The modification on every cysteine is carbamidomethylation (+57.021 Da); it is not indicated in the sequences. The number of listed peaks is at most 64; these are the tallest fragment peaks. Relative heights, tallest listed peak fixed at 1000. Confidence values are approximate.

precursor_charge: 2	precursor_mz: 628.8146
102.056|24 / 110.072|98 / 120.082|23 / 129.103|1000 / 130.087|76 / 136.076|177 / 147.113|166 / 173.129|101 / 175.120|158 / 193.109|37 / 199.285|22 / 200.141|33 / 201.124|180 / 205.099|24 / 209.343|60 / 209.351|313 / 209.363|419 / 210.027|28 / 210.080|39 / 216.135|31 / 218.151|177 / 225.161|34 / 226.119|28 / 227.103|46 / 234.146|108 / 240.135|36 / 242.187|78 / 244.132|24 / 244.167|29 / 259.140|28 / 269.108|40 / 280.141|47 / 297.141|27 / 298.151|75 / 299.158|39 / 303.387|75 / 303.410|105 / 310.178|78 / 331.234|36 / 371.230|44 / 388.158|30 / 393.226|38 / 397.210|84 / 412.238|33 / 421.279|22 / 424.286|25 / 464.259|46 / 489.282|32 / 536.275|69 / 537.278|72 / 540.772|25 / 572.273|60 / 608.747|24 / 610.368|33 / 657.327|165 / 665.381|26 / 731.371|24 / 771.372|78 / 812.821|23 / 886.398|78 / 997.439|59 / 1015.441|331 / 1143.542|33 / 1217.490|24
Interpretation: LKEDNPYYSK
Estimated confidence: 99%
PTMs: none; Monoisotopic mass: 1255.6085 Da; Measured neutral mass: 1255.615 Da
Fragment assignments: y1-H2O (129.103), y8 (1015.441), immonium Y (136.076), y1 (147.113), y5 (657.327), y2 (234.146), y3 (397.210), y7 (886.398), y6 (771.372), b2 (242.187), y1-NH3 (130.087), y9++ (572.273), y8-H2O (997.439), b3 (371.230), b2-NH3 (225.161), y9 (1143.542), y2-H2O (216.135), immonium E (102.056)

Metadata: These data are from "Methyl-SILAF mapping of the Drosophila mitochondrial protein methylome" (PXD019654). The sample comes from Drosophila melanogaster. The proteins were cleaved with trypsin. Fragmented by HCD.